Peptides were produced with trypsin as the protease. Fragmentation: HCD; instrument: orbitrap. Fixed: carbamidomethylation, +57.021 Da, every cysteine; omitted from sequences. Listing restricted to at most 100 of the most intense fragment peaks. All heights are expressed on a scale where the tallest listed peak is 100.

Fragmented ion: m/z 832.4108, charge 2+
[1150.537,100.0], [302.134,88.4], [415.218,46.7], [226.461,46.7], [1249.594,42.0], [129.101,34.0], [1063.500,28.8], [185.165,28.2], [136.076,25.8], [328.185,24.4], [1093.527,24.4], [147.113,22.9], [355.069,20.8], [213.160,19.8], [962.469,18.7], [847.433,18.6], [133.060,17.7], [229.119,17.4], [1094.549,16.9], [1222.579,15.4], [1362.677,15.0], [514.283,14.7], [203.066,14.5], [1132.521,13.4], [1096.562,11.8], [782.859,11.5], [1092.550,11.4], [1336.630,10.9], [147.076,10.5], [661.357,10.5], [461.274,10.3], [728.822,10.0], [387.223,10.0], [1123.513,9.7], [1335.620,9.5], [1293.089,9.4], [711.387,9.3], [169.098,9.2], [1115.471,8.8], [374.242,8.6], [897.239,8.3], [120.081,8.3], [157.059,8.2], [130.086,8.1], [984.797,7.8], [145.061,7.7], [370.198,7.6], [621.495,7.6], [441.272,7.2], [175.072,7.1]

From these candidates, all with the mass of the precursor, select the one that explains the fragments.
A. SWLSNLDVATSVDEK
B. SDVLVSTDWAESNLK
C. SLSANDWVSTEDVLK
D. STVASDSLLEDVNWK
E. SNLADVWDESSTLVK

SDVLVSTDWAESNLK, candidate B. Matched b and y fragment ions: 1 for A, 14 for B, 1 for C, 1 for D and 1 for E.

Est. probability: 99%
Peaks accounted for: 129.10 is y1-H2O, 130.09 is y1-NH3, 147.11 is y1, 175.07 is a2, 185.17 is VL-CO internal, 203.07 is b2, 213.16 is VL internal, 302.13 is b3, 328.19 is DVL internal, 374.24 is y3, 387.22 is a4, 415.22 is b4, 461.27 is y4, 514.28 is b5, 661.36 is y6, 847.43 is y7, 962.47 is y8, 1063.50 is y9, 1132.52 is y10-H2O, 1150.54 is y10, 1249.59 is y11, 1362.68 is y12